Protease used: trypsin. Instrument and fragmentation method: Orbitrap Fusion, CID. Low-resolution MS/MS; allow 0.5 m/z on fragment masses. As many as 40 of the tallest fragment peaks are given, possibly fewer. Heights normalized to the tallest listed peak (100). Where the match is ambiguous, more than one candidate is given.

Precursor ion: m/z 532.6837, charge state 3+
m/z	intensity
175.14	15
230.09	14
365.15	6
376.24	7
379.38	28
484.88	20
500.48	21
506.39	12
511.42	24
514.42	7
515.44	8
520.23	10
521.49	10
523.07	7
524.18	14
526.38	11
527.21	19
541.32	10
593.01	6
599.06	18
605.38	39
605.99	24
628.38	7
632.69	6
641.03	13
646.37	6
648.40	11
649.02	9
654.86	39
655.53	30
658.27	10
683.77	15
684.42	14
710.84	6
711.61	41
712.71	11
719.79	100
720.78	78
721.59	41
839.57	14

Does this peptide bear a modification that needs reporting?
Yes. Reportable: a TMT 6/10/11-plex tag on the N-terminus and a TMT 6/10/11-plex tag on K3.

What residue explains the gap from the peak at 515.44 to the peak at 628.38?
A difference of 112.94 is observed; it matches leucine or isoleucine (L/I), residue mass 113.08.

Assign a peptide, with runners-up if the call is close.
(tmt)-AVK(tmt)PNLQVLR (confidence 0.99)

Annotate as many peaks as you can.
175.14 y1, 515.44 y4, 628.38 y5, 839.57 y7, 599.06 y8²⁺, 648.40 y9²⁺, 379.38 b3²⁺, 484.88 b5²⁺, 541.32 b6²⁺, 605.38 b7²⁺, 654.86 b8²⁺, 711.61 b9²⁺